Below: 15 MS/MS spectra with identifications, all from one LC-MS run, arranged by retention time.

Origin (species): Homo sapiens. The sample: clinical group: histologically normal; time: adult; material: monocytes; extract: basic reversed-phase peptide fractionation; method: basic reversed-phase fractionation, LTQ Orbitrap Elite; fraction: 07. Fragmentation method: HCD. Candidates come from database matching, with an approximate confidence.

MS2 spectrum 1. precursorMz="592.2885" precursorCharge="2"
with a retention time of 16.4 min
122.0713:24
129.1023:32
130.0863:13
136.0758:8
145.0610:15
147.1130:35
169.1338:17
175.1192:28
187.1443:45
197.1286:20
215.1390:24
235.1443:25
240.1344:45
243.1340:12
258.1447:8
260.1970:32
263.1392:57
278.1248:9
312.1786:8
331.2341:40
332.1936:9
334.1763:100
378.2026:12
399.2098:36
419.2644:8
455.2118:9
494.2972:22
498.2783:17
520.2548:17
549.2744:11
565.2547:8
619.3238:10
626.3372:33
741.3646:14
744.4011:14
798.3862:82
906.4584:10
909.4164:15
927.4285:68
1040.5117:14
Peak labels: 175.1192 y1, 312.1786 y2, 399.2098 y3, 498.2783 y4, 626.3372 y5, 741.3646 y6, 798.3862 y7, 927.4285 y8, 1040.5117 y9, 909.4164 y8-H2O, 455.2118 y8-H2O²⁺
Call: [Acetyl]-TLEGDQVSHR [0.99]
Elemental formula: C48H78N16O19; Matched intensity: 32%; Organism: Homo sapiens

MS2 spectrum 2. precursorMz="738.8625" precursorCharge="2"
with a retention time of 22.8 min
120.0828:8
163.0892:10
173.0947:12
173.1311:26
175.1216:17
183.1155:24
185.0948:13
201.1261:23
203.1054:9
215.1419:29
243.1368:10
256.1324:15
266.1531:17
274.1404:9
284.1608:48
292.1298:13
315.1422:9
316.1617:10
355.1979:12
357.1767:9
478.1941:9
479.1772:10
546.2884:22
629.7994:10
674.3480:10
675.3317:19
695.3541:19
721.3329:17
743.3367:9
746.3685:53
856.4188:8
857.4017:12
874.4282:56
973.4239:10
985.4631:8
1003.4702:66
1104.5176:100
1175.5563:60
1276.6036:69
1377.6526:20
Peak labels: 546.2884 y4, 675.3317 y5, 746.3685 y6, 874.4282 y7, 1003.4702 y8, 1104.5176 y9, 1175.5563 y10, 1276.6036 y11, 1377.6526 y12, 201.1261 b2, 243.1368 y2-H2O, 856.4188 y7-H2O, 857.4017 y7-NH3, 985.4631 y8-H2O, 629.7994 y11-H2O²⁺, 183.1155 b2-H2O, 284.1608 b3-H2O, 355.1979 b4-H2O, 173.1311 a2, 274.1404 int(TTA)
Call: VTTATEQAEREEI [0.99]
Elemental formula: C60H101N17O26; Matched intensity: 72%; Organism: Homo sapiens

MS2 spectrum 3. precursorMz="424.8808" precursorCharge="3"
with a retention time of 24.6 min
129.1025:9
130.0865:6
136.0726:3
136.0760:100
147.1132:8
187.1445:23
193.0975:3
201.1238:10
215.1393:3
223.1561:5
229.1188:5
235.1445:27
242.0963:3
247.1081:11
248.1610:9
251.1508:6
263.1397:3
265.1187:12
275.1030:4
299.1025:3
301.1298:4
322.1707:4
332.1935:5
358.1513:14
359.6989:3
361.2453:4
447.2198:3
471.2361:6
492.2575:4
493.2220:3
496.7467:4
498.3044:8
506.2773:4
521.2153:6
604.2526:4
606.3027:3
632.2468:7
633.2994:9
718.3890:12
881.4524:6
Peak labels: 147.1132 y1, 248.1610 y2, 361.2453 y3, 498.3044 y4, 718.3890 y6, 359.6989 y6²⁺, 881.4524 y7, 263.1397 b2, 129.1025 y1-H2O, 130.0865 y1-NH3, 496.7467 y8-H2O²⁺, 235.1445 a2, 187.1445 int(IT-CO), 201.1238 int(VE-CO), 215.1393 int(IT), 223.1561 int(HI-CO), 229.1188 int(VE), 251.1508 int(HI), 301.1298 int(YH), 358.1513 int(GYH), 471.2361 int(GYHI), 521.2153 int(YGYH), 136.0760 imm. Y
Call: YVEYGYHITK [0.99]
Elemental formula: C61H85N13O17; Matched intensity: 77%; Organism: Homo sapiens

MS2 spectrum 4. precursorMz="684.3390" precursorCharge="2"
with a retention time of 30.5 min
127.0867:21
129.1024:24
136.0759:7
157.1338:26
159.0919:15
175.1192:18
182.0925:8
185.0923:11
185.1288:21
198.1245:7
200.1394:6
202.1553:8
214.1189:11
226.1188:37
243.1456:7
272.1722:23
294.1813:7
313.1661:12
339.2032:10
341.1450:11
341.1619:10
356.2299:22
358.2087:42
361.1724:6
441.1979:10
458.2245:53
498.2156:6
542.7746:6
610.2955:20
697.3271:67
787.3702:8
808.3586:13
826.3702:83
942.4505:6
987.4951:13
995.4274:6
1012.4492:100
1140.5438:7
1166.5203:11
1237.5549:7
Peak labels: 175.1192 y1, 610.2955 y5, 697.3271 y6, 826.3702 y7, 1012.4492 y8, 1140.5438 y9, 356.2299 b3, 808.3586 y7-H2O, 995.4274 y8-NH3, 498.2156 y8-NH3²⁺, 339.2032 b3-NH3, 129.1024 a1, 200.1394 a2, 136.0759 imm. Y, 159.0919 imm. W
Call: [Carbamyl]-LAKWESGYNTR [0.98]
Elemental formula: C60H90N18O19; Matched intensity: 51%; Organism: Homo sapiens

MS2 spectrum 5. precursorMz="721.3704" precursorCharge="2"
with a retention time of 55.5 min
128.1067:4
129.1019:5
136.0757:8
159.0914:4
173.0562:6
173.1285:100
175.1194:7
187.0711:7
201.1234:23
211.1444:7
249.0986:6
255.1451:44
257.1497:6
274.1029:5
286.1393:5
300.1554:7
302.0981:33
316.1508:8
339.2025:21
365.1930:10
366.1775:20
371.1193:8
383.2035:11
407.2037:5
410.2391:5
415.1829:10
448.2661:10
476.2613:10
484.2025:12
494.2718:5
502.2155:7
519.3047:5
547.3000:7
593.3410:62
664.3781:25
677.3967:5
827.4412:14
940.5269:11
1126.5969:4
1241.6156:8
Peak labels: 255.1451 y2, 383.2035 y3, 593.3410 y5, 664.3781 y6, 827.4412 y7, 940.5269 y8, 1126.5969 y10, 1241.6156 y11, 201.1234 b2, 316.1508 b3, 502.2155 b5, 365.1930 y3-H2O, 366.1775 y3-NH3, 484.2025 b5-H2O, 173.1285 a2, 173.0562 int(N[Deamidated]G), 187.0711 int(GE), 211.1444 int(PL), 286.1393 int(IN[Deamidated]G), 300.1554 int(GEL), 302.0981 int(N[Deamidated]GE), 339.2025 int(PLQ), 410.2391 int(APLQ), 415.1829 int(IN[Deamidated]GE), 476.2613 int(PLQH), 136.0757 imm. Y
Call: SIN[Deamidated]GELYAPLQHV [0.99]
Elemental formula: C65H100N16O21; Matched intensity: 86%; Organism: Homo sapiens

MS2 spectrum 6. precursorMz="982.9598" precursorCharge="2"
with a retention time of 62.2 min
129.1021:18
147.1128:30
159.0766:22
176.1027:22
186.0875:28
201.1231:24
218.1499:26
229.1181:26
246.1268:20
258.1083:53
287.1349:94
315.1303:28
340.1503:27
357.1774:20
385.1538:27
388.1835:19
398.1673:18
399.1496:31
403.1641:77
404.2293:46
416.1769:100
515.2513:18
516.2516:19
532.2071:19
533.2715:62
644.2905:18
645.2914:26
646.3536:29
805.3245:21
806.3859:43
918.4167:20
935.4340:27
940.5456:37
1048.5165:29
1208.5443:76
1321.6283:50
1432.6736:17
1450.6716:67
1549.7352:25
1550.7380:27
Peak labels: 147.1128 y1, 218.1499 y2, 404.2293 y3, 533.2715 y4, 646.3536 y5, 806.3859 y6, 935.4340 y7, 1048.5165 y8, 1208.5443 y9, 1321.6283 y10, 1450.6716 y11, 1549.7352 y12, 159.0766 b2, 287.1349 b3, 416.1769 b4, 515.2513 b5, 644.2905 b6, 129.1021 y1-H2O, 201.1231 y2-NH3, 398.1673 b4-H2O, 399.1496 b4-NH3, 388.1835 a4, 186.0875 int(GQ), 229.1181 int(EV), 258.1083 int(QE), 315.1303 int(GQE), 357.1774 int(QEV), 385.1538 int(ELC[Carbamidomethyl]-H2O), 403.1641 int(ELC[Carbamidomethyl]), 516.2516 int(ELC[Carbamidomethyl]L), 532.2071 int(EC[Carbamidomethyl]IE), 1550.7380 y12+i
Call: TGQEVELC[Carbamidomethyl]LEC[Carbamidomethyl]IEWAK [0.99]
Elemental formula: C84H133N21O29S2; Matched intensity: 86%; Organism: Homo sapiens

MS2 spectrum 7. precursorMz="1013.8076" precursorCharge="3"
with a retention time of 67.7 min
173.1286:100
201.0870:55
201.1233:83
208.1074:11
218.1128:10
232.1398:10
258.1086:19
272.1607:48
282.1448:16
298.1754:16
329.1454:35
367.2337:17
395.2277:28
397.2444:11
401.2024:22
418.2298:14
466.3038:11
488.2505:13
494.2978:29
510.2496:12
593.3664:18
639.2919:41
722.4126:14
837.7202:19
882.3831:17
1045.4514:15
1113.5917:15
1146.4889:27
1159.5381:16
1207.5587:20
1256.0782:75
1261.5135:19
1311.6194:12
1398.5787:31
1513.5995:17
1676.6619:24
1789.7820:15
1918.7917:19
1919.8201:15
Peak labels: 232.1398 y2, 510.2496 y4, 639.2919 y5, 882.3831 y8, 1045.4514 y9, 1146.4889 y10, 1261.5135 y11, 1398.5787 y12, 1513.5995 y13, 1676.6619 y14, 1918.7917 y16, 1207.5587 y21²⁺, 1256.0782 y22²⁺, 201.1233 b2, 272.1607 b3, 401.2024 b4, 173.1286 a2, 201.0870 int(AE), 258.1086 int(EQ), 282.1448 int(PPS), 298.1754 int(PSI), 329.1454 int(AEQ), 395.2277 int(PPSI), 397.2444 int(PSIV), 494.2978 int(PPSIV), 593.3664 int(PPSIVV)
Call: TVAEQPPSIVVELYDHDTYGADEFMGR [0.99]
Elemental formula: C134H199N33O46S; Matched intensity: 81%; Organism: Homo sapiens

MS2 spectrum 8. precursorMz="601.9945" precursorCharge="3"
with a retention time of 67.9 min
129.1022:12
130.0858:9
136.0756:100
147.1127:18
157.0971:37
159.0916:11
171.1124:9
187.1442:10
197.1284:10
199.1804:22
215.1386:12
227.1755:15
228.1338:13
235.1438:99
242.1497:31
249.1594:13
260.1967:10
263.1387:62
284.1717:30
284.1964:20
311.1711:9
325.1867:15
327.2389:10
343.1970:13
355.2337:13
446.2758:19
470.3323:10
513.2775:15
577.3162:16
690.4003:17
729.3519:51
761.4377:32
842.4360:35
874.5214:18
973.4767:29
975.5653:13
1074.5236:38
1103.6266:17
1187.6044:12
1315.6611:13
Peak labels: 147.1127 y1, 284.1717 y2, 513.2775 y4, 729.3519 y6, 842.4360 y7, 973.4767 y8, 1074.5236 y9, 1187.6044 y10, 1315.6611 y12, 263.1387 b2, 129.1022 y1-H2O, 130.0858 y1-NH3, 235.1438 a2, 171.1124 int(LG), 187.1442 int(LT-CO), 197.1284 int(LT-H2O), 199.1804 int(LL-CO), 215.1386 int(LT), 227.1755 int(LL), 242.1497 int(LGA), 284.1964 int(LLG), 343.1970 int(GALT), 355.2337 int(LLGA), 136.0756 imm. Y
Call: VYLLGALTMLSETQHK [0.99]
Elemental formula: C81H134N20O24S; Matched intensity: 72%; Organism: Homo sapiens

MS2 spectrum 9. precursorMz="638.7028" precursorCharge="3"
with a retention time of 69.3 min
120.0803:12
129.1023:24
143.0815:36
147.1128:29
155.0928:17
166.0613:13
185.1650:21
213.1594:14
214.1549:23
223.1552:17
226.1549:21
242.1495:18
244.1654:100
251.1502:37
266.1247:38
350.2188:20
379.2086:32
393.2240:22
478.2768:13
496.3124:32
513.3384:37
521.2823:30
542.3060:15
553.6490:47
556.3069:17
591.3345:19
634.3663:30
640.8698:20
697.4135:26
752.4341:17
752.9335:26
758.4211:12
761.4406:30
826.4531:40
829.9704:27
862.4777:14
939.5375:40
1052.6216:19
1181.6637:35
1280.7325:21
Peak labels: 147.1128 y1, 244.1654 y2, 556.3069 y5, 826.4531 y7, 939.5375 y8, 1052.6216 y9, 1181.6637 y10, 591.3345 y10²⁺, 1280.7325 y11, 640.8698 y11²⁺, 697.4135 y12²⁺, 761.4406 y13²⁺, 829.9704 y14²⁺, 553.6490 y14³⁺, 143.0815 b1, 393.2240 b3, 521.2823 b4, 634.3663 b5, 862.4777 b7, 129.1023 y1-H2O, 226.1549 y2-H2O, 752.4341 y13-H2O²⁺, 752.9335 y13-NH3²⁺, 185.1650 int(LV-CO), 213.1594 int(LV), 214.1549 int(QL-CO), 223.1552 int(LH-CO), 242.1495 int(QL), 251.1502 int(LH), 266.1247 int(HQ), 379.2086 int(LHQ), 478.2768 int(HQLV)
Call: [Carbamyl]-VLHQLVEIINRPNTPK [0.99]
Elemental formula: C85H144N26O24; Matched intensity: 85%; Organism: Homo sapiens

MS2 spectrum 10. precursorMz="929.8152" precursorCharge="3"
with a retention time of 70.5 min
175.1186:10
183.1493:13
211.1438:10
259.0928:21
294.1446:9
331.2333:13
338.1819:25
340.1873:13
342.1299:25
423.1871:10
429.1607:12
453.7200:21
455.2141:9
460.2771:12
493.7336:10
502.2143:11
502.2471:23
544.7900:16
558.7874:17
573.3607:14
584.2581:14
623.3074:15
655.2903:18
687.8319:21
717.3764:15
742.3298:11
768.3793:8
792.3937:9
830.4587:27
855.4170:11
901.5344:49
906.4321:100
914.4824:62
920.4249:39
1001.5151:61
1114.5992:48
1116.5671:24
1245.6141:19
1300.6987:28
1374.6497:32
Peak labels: 331.2333 y3, 460.2771 y4, 573.3607 y5, 914.4824 y8, 1001.5151 y9, 1114.5992 y10, 1300.6987 y12, 338.1819 b3, 792.3937 b7, 906.4321 b8, 453.7200 b8²⁺, 502.2471 b9²⁺, 1116.5671 b10, 558.7874 b10²⁺, 1245.6141 b11, 623.3074 b11²⁺, 1374.6497 b12, 687.8319 b12²⁺, 493.7336 b9-NH3²⁺, 183.1493 int(PI-CO), 211.1438 int(PI), 259.0928 int(EE), 340.1873 int(PIE), 342.1299 int(PED), 429.1607 int(SPED), 455.2141 int(PIED), 584.2581 int(PEDLE), 655.2903 int(PEDLEA)
Call: SLHPIEDNPIEEISVLSPEDLEAIK [0.99]
Elemental formula: C123H199N29O44; Matched intensity: 76%; Organism: Homo sapiens

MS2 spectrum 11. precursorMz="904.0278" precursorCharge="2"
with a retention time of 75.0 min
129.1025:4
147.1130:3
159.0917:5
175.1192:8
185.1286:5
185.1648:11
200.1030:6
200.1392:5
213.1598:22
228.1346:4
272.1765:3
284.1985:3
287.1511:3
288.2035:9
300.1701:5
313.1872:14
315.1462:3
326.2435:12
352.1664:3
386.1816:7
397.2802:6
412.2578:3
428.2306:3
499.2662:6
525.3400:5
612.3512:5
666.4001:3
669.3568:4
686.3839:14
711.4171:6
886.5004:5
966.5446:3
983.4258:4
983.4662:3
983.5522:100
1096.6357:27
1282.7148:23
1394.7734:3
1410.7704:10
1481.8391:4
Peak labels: 175.1192 y1, 288.2035 y2, 686.3839 y6, 886.5004 y8, 983.5522 y9, 1096.6357 y10, 1282.7148 y11, 1410.7704 y12, 213.1598 b2, 326.2435 b3, 397.2802 b4, 525.3400 b5, 711.4171 b6, 669.3568 y6-NH3, 185.1648 a2, 185.1286 int(LA), 200.1030 int(AQ), 272.1765 int(WL-CO), 284.1985 int(VLA), 287.1511 int(QW-CO), 300.1701 int(WL), 313.1872 int(LAQ), 315.1462 int(QW), 386.1816 int(AQW), 412.2578 int(VLAQ), 428.2306 int(QWL), 499.2662 int(LAQW), 159.0917 imm. W
Call: LVLAQWLPSLPTAELR [0.99]
Elemental formula: C85H139N21O22; Matched intensity: 88%; Organism: Homo sapiens

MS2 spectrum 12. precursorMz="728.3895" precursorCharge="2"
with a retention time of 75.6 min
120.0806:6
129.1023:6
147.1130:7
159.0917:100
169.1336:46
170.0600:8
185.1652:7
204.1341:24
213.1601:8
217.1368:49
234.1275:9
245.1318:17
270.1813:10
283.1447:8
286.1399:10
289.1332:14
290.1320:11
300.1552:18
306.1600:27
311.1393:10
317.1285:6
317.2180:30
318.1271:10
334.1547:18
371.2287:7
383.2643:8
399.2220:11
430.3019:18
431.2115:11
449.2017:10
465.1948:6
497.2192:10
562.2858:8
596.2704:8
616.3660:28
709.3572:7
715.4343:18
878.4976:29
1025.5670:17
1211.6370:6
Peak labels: 147.1130 y1, 204.1341 y2, 317.2180 y3, 430.3019 y4, 616.3660 y6, 715.4343 y7, 878.4976 y8, 1025.5670 y9, 1211.6370 y10, 245.1318 b2, 431.2115 b3, 129.1023 y1-H2O, 217.1368 a2, 283.1447 int(FY-CO), 286.1399 int(VGE), 290.1320 int(MW-CO), 300.1552 int(GEI), 306.1600 int(WF-CO), 311.1393 int(FY), 318.1271 int(MW), 334.1547 int(WF), 399.2220 int(VGEI), 449.2017 int(YVGE), 465.1948 int(MWF), 497.2192 int(WFY), 120.0806 imm. F, 159.0917 imm. W
Call: LMWFYVGEIIGK [0.99]
Elemental formula: C72H106N14O16S; Matched intensity: 78%; Organism: Homo sapiens

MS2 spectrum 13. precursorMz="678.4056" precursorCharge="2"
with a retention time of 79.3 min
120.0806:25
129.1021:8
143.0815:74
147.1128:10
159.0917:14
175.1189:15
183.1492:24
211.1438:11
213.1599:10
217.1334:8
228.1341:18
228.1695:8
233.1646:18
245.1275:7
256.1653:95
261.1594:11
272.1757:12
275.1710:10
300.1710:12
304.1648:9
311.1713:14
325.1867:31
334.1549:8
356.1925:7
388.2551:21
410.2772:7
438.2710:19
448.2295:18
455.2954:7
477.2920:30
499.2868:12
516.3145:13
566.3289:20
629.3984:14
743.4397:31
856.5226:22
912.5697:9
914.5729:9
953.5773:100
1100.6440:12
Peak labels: 147.1128 y1, 275.1710 y3, 388.2551 y4, 516.3145 y5, 629.3984 y6, 743.4397 y7, 856.5226 y8, 953.5773 y9, 477.2920 y9²⁺, 1100.6440 y10, 143.0815 b1, 256.1653 b2, 129.1021 y1-H2O, 499.2868 y5-NH3, 228.1695 a2, 183.1492 int(PL-CO), 211.1438 int(PL), 217.1334 int(FP-CO), 228.1341 int(LN), 233.1646 int(LF-CO), 245.1275 int(FP), 261.1594 int(LF), 325.1867 int(PLN), 356.1925 int(NLQ), 438.2710 int(PLNL), 566.3289 int(PLNLQ), 120.0806 imm. F
Call: [Carbamyl]-VLFPLNLQLGAK [0.99]
Elemental formula: C64H106N16O16; Matched intensity: 82%

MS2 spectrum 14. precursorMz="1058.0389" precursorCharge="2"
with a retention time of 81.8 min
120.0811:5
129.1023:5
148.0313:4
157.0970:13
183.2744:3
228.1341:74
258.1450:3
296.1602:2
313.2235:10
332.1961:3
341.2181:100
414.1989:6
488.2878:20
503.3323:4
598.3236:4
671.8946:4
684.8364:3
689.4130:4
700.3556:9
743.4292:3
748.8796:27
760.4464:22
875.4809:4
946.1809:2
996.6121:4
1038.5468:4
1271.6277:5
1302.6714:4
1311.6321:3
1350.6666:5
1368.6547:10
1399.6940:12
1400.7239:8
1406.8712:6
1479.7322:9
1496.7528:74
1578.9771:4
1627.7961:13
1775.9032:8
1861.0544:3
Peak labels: 503.3323 y4, 689.4130 y5, 760.4464 y6, 875.4809 y7, 1038.5468 y8, 1399.6940 y11, 700.3556 y11²⁺, 1496.7528 y12, 748.8796 y12²⁺, 1627.7961 y13, 157.0970 b1, 228.1341 b2, 341.2181 b3, 488.2878 b4, 743.4292 y6-NH3, 1479.7322 y12-NH3, 129.1023 a1, 313.2235 a3, 296.1602 int(PPT), 332.1961 int(ALF), 120.0811 imm. F
Call: [Carbamyl]-LALFMPPTYYDAWSLRK [0.99]
Elemental formula: C101H147N23O25S; Matched intensity: 83%; Organism: Homo sapiens

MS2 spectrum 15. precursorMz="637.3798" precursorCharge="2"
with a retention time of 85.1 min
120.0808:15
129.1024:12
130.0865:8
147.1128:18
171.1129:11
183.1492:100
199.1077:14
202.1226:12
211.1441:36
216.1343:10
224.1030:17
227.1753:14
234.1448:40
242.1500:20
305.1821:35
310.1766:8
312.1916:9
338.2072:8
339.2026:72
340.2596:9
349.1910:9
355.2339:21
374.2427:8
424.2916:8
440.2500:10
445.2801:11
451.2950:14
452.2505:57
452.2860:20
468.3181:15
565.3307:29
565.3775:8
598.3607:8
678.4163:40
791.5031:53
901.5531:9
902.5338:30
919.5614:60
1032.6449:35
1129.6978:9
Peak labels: 147.1128 y1, 234.1448 y2, 305.1821 y3, 452.2505 y4, 565.3307 y5, 678.4163 y6, 791.5031 y7, 919.5614 y8, 1032.6449 y9, 1129.6978 y10, 129.1024 y1-H2O, 130.0865 y1-NH3, 216.1343 y2-H2O, 901.5531 y8-H2O, 902.5338 y8-NH3, 224.1030 b2-H2O, 183.1492 int(PL-CO), 211.1441 int(PL), 227.1753 int(LL), 242.1500 int(LQ), 339.2026 int(PLQ), 340.2596 int(LLL), 355.2339 int(LQL), 374.2427 int(LLF), 445.2801 int(LLFA), 452.2860 int(PLQL), 468.3181 int(LQLL), 120.0808 imm. F
Call: [Carbamyl]-TPLQLLLFASK [0.99]
Elemental formula: C60H100N14O16; Matched intensity: 87%; Organism: Homo sapiens